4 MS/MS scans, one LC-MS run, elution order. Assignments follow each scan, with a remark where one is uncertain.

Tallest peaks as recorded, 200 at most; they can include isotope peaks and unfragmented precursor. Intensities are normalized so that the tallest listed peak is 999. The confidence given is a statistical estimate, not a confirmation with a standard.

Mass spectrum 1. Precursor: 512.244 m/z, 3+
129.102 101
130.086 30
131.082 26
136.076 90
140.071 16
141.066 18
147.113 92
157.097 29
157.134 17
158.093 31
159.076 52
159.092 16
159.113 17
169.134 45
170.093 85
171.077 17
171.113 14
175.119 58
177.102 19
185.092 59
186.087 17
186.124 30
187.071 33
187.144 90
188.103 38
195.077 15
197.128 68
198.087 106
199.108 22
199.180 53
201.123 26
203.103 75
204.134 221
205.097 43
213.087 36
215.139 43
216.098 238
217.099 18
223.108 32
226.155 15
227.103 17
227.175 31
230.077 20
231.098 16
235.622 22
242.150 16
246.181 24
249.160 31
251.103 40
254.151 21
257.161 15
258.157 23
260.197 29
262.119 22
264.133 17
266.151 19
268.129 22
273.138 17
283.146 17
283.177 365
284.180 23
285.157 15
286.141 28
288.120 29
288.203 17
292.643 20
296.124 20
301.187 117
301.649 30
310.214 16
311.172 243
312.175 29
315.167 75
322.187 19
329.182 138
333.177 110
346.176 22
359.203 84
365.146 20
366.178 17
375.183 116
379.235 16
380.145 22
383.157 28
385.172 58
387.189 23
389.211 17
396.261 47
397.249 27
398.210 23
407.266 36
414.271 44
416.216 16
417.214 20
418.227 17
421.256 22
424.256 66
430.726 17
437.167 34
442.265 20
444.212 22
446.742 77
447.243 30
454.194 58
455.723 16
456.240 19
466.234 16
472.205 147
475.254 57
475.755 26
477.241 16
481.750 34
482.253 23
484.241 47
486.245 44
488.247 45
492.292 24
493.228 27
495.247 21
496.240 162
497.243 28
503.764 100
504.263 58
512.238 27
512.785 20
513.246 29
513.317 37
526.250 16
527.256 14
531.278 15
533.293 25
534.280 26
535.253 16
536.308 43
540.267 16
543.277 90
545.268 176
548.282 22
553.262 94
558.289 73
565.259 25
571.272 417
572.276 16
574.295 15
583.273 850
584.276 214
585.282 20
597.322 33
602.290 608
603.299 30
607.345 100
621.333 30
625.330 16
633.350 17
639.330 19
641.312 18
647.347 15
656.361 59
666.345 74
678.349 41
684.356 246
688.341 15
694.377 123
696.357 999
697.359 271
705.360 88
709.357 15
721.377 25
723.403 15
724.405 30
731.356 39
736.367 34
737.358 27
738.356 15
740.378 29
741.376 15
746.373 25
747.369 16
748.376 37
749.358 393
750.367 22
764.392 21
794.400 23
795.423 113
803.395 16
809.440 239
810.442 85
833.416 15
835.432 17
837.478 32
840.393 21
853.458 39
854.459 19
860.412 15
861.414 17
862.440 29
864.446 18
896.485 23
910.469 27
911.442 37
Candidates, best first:
#1 MKPEESPDEAVFR: 0.55
#2 another sequence or form: 0.45
Marked peaks: y1-NH3 158.093, y1 175.119, y5(2+) 311.172, y2 322.187, y7(2+) 417.214, y3 421.256, b4 486.245, y4 492.292, y5 621.333, y6 736.367, y7 833.416
Probably mixed in: GGTLISYEGK [z=2] - y1 147.113, y2 204.134, b3 216.098, b4 329.182, y3 333.177, b5 442.265, y4 496.240, y5 583.273, y6 696.357, y7 809.440

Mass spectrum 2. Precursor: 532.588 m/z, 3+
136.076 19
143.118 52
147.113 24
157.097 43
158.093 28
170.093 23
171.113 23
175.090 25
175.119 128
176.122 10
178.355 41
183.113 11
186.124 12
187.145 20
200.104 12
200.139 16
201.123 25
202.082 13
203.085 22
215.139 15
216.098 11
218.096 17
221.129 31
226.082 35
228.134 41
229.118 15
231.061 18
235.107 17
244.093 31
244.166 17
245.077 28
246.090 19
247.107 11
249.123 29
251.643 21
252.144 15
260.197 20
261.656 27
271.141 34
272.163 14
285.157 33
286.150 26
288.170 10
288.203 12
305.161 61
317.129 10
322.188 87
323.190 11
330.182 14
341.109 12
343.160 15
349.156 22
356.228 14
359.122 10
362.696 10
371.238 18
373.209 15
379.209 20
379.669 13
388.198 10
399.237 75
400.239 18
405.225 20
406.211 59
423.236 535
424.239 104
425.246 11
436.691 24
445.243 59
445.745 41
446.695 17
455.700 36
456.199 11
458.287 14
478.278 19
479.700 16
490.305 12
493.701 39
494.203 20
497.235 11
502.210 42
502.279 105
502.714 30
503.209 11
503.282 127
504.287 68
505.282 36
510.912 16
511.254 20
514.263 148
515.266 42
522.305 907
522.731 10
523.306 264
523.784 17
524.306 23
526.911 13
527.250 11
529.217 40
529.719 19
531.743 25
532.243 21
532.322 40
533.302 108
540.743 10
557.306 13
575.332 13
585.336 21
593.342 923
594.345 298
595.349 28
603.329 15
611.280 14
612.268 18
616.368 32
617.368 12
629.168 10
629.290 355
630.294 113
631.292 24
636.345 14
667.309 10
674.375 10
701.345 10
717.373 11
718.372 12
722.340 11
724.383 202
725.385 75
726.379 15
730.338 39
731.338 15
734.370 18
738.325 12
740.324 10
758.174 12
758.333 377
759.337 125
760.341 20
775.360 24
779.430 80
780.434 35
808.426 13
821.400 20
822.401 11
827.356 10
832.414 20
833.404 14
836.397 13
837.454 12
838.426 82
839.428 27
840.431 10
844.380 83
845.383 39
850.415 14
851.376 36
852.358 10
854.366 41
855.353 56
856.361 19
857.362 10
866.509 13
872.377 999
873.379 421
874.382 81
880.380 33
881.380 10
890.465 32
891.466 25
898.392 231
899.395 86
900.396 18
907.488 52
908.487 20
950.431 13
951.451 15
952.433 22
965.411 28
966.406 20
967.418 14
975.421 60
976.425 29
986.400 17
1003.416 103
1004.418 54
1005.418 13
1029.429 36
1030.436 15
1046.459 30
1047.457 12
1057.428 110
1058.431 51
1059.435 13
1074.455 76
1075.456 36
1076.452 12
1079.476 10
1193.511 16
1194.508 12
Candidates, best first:
#1 REIDDENMAVTFR: 0.99
Modifications: none
Backbone bonds with an ion: 11 of 12
Marked peaks: internal AV-CO 143.118, y1-NH3 158.093, internal AV 171.113, internal MA-CO 175.090, y1 175.119, y1 M+1 176.122, internal VT-H2O 183.113, internal VT 201.123, internal MA 203.085, internal EN-CO 216.098, internal NM-CO 218.096, internal EN-H2O 226.082, internal ID 229.118, internal DD 231.061, internal EN 244.093, internal DE 245.077, internal NM 246.090, b4-NH3(2+) 249.123, y4(2+) 261.656, internal AVT 272.163, b2 286.150, y5-H2O(2+) 288.170, y2-NH3 305.161, internal NMA 317.129, y2 322.188, y2 M+1 323.190, internal DEN-H2O 341.109, internal DEN 359.122, y6(2+) 362.696, a3 371.238, b6(2+) 379.669, b3 399.237, b3 M+1 400.239, y3-H2O 405.225, y3-NH3 406.211, y3 423.236, y3 M+1 424.239, y3 M+2 425.246, b7(2+) 436.691, b8-NH3(2+) 493.701, b8-NH3(2+) M+1 494.203, b4-NH3 497.235, b8(2+) 502.210, b8(2+) M+1 502.714, y4-NH3 505.282, b4 514.263, b4 M+1 515.266, y4 522.305, y4 M+1 523.306, y4 M+2 524.306, prec-NH3(3+) 526.911, prec-NH3(3+) M+1 527.250, b9-NH3(2+) 529.217, b9-NH3(2+) M+1 529.719, y5-H2O 575.332, y5 593.342, y5 M+1 594.345, y5 M+2 595.349, b5-H2O 611.280, b5-NH3 612.268, b5 629.290, b5 M+1 630.294, b5 M+2 631.292, y6 724.383, y6 M+1 725.385, a6 730.338, a6 M+1 731.338, b6-H2O 740.324, b6 758.333, b6 M+1 759.337, b6 M+2 760.341, y7-NH3 821.400, y7-NH3 M+1 822.401, y7 838.426, y7 M+1 839.428, y7 M+2 840.431, a7 844.380, a7 M+1 845.383, b7-H2O 854.366, b7-NH3 855.353, b7-NH3 M+1 856.361, b7-NH3 M+2 857.362, b7 872.377, b7 M+1 873.379, b7 M+2 874.382, a8 975.421, a8 M+1 976.425, b8-NH3 986.400, b8 1003.416, b8 M+1 1004.418, b8 M+2 1005.418, a9 1046.459, a9 M+1 1047.457, b9-NH3 1057.428, b9-NH3 M+1 1058.431, b9-NH3 M+2 1059.435, b9 1074.455, b9 M+1 1075.456, b9 M+2 1076.452
Probably mixed in: GVQYLNEIK [z=2] - y1 147.113, b2 157.097, y2 260.197, b3 285.157, y4 503.282, y5 616.368, y6 779.430, y7 907.488

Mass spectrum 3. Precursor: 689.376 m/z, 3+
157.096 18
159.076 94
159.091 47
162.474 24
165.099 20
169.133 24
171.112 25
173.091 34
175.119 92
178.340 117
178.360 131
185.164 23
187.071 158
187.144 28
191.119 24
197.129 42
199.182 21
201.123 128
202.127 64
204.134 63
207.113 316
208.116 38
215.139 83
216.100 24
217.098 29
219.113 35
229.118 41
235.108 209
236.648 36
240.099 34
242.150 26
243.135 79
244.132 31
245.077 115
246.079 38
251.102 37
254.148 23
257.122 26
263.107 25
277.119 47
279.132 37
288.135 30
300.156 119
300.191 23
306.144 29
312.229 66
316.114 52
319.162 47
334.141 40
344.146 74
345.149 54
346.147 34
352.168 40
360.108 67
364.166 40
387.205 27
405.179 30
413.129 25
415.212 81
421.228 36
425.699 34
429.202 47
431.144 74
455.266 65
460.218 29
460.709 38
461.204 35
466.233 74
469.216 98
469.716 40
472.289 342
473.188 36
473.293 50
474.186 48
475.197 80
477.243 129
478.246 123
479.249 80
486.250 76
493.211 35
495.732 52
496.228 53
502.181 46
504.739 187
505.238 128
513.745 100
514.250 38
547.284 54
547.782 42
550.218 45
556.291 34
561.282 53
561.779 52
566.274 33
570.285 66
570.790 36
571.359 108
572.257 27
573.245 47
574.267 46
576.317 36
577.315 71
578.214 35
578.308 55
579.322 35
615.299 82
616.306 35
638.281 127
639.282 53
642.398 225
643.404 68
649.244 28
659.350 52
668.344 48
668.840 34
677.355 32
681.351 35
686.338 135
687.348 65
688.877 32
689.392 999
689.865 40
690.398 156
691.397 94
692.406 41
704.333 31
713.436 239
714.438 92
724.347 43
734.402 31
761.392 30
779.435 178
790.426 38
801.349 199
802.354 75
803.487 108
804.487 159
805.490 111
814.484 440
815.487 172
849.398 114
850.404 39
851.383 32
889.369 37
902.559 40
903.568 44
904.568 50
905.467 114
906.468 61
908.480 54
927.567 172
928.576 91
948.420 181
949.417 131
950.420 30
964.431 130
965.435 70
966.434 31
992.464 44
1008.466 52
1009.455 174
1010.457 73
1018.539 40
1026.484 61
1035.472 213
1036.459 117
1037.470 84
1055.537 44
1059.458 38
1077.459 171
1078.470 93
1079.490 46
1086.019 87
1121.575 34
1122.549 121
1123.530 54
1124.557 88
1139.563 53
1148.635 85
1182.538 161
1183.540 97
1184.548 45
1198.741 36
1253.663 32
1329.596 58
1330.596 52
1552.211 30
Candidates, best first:
#1 QQVNNHFSAIITAAVPLSR: 0.90
Modifications: none
Backbone bonds with an ion: 9 of 18
Marked peaks: y1 175.119, y4(2+) 236.648, b2-NH3 240.099, internal AAV 242.150, internal TAA 244.132, b2 257.122, internal FSA-H2O 288.135, internal FSA 306.144, b6-H2O(2+) 352.168, b7-H2O(2+) 425.699, y4-NH3 455.266, b8-H2O(2+) 469.216, b8-H2O(2+) M+1 469.716, y4 472.289, y4 M+1 473.293, b9-H2O(2+) 504.739, b9-H2O(2+) M+1 505.238, b9(2+) 513.745, b9(2+) M+1 514.250, b10-H2O(2+) 561.282, b10-H2O(2+) M+1 561.779, b5-H2O 566.274, b10(2+) 570.285, b10(2+) M+1 570.790, y5 571.359, y6 642.398, y6 M+1 643.404, b12-H2O(2+) 668.344, b12-H2O(2+) M+1 668.840, b12(2+) 677.355, y7 713.436, y7 M+1 714.438, y8 814.484, y8 M+1 815.487, b7-NH3 851.383, y9 927.567, y9 M+1 928.576, b9-H2O 1008.466, b9-NH3 1009.455, b9-NH3 M+1 1010.457, b9 1026.484, b10-NH3 1122.549, b10 1139.563
Probably mixed in: DAIEFYGDFDGK [z=2] - b2 187.071, y2 204.134, b3 300.156, y3 319.162, b4 429.202, y4 466.233, y6 638.281, y7 801.349, y8 948.420, y9 1077.459

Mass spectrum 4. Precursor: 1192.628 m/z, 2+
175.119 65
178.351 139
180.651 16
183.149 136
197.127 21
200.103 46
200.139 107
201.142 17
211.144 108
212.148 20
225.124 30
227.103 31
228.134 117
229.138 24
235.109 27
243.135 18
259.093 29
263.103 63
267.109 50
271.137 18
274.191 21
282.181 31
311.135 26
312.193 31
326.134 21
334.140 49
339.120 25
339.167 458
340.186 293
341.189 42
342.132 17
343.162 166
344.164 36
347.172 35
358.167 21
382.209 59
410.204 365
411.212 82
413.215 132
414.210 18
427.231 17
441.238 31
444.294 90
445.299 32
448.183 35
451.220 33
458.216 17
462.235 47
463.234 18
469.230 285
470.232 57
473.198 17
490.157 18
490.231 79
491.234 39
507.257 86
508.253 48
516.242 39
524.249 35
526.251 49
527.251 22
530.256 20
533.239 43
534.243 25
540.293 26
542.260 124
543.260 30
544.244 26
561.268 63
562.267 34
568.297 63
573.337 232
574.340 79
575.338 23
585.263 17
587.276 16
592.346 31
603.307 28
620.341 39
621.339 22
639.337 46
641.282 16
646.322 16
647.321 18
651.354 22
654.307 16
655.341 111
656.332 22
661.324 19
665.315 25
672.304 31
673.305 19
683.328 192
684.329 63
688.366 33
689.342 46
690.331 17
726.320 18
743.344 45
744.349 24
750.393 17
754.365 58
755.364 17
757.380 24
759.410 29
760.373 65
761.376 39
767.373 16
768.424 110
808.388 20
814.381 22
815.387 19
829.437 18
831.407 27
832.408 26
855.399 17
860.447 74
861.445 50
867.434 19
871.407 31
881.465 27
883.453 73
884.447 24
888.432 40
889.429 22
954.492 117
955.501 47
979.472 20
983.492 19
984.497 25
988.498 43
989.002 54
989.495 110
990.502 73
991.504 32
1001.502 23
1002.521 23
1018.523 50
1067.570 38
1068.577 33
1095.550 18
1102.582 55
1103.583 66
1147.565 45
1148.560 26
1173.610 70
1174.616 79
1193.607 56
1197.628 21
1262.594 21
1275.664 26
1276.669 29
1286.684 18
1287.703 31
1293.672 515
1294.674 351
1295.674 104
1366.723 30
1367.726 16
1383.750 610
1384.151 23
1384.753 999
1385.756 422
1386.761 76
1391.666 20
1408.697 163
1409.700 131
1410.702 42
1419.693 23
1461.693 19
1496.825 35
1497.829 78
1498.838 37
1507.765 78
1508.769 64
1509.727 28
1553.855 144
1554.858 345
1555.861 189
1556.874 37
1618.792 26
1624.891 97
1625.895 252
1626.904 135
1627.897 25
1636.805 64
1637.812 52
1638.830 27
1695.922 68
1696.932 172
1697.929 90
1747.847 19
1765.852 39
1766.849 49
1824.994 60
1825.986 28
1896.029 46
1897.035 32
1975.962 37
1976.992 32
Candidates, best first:
#1 NIDFAQAAGLPLAIETADEGLVR: 0.99
Modifications: none
Backbone bonds with an ion: 20 of 22
Marked peaks: y1 175.119, internal AAG 200.103, a2 200.139, a2 M+1 201.142, b2 228.134, b2 M+1 229.138, y2 274.191, internal PLA 282.181, b3-NH3 326.134, internal DFA 334.140, b3 343.162, b3 M+1 344.164, internal FAQ 347.172, y4 444.294, y4 M+1 445.299, a4 462.235, b4-NH3 473.198, b4 490.231, b4 M+1 491.234, b5-NH3 544.244, b5 561.268, b5 M+1 562.267, y5 573.337, y5 M+1 574.340, y5 M+2 575.338, b6-NH3 672.304, b6-NH3 M+1 673.305, y6 688.366, b7-NH3 743.344, b7-NH3 M+1 744.349, y7 759.410, b7 760.373, b7 M+1 761.376, y15-H2O(2+) 768.424, b8-NH3 814.381, b8-NH3 M+1 815.387, b8 831.407, b8 M+1 832.408, y8 860.447, y8 M+1 861.445, b9-NH3 871.407, b9 888.432, b9 M+1 889.429, b10-H2O 983.492, y9 989.495, y9 M+1 990.502, y9 M+2 991.504, b10 1001.502, y10 1102.582, y10 M+1 1103.583, y11 1173.610, y11 M+1 1174.616, y12 1286.684, y13-NH3 1366.723, y13-NH3 M+1 1367.726, y13 1383.750, y13 M+1 1384.753, y13 M+2 1385.756, y13 M+3 1386.761, y14 1496.825, b15-NH3 1507.765, b15-NH3 M+1 1508.769, y15 1553.855, y16 1624.891, y17 1695.922

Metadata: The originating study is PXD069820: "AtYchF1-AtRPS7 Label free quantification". Organism: Arabidopsis thaliana. Sample details: material: whole seedlings; time: 11 days old. Protein cleavage by trypsin. Instrument and fragmentation method: Orbitrap Fusion Lumos, HCD.